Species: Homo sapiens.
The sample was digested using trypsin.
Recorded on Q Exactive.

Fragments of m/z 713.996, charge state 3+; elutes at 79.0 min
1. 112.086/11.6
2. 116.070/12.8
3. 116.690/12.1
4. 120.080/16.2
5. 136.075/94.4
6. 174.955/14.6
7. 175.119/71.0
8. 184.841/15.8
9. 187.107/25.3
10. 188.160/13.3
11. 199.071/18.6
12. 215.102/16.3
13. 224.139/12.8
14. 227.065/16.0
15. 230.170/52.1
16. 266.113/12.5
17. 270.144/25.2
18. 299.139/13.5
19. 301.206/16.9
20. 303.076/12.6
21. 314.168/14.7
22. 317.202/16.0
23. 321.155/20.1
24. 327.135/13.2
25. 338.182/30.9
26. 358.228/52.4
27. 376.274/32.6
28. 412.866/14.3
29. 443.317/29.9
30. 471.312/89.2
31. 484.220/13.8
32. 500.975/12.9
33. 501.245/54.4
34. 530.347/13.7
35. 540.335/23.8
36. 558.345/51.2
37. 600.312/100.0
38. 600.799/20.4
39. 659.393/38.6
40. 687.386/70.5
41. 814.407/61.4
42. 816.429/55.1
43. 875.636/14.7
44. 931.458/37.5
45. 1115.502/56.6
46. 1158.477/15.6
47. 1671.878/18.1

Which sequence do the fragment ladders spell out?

Precursor: m/z 713.996; charge: 3+; neutral mass: 2138.966 Da.

Starting from water plus a proton (19.018), the y series reads from the C-terminus:
y1 175.119: +156.101 = R
y2 338.182: +163.063 = Y
y3 501.245: +163.063 = Y
y4 600.312: +99.067 = V
y6 814.407: +214.095 = a gap, perhaps D + V
Remaining mass between the last y ion and MH+: 1325.57 = a gap of unknown composition

We read the b series from the N-terminus, starting from a proton (1.007):
b1 301.206: +300.199 = A with the terminal +229.16
b2 358.228: +57.022 = G
b3 471.312: +113.084 = L/I
b4 558.345: +87.033 = S
b5 687.386: +129.041 = E
b6 816.429: +129.043 = E
b7 931.458: +115.029 = D

The complement of y 814.407 lies 395.12 from b 931.458: a gap of unknown composition

The steps fix [TMT6plex]-AGLSEED[395.12 Da][214.095 Da]VYYR, where a mass stands for residues that they leave open. Each L may be isoleucine.

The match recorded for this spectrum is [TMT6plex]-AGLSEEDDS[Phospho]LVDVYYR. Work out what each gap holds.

DS[Phospho]L accounts for the 395.12 gap (calc. 395.109).
VD accounts for the 214.095 gap (calc. 214.095).
Total: 2138.961 Da calculated, 2138.966 Da from the precursor.

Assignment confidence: 99%
Peak labels: {"175.12": "y1", "338.18": "y2", "501.25": "y3", "600.31": "y4", "814.41": "y6", "301.21": "b1", "358.23": "b2", "471.31": "b3", "558.35": "b4", "687.39": "b5", "816.43": "b6", "931.46": "b7", "321.16": "y2-17", "484.22": "y3-17", "540.34": "b4-18", "1115.50": "b9-98", "443.32": "a3", "530.35": "a4", "659.39": "a5", "187.11": "int(VD-28)", "215.10": "int(VD)", "299.14": "int(YY-28)", "314.17": "int(VDV)", "327.14": "int(YY)", "112.09": "imm(R-17)", "136.08": "imm(Y)", "230.17": "whole tag"}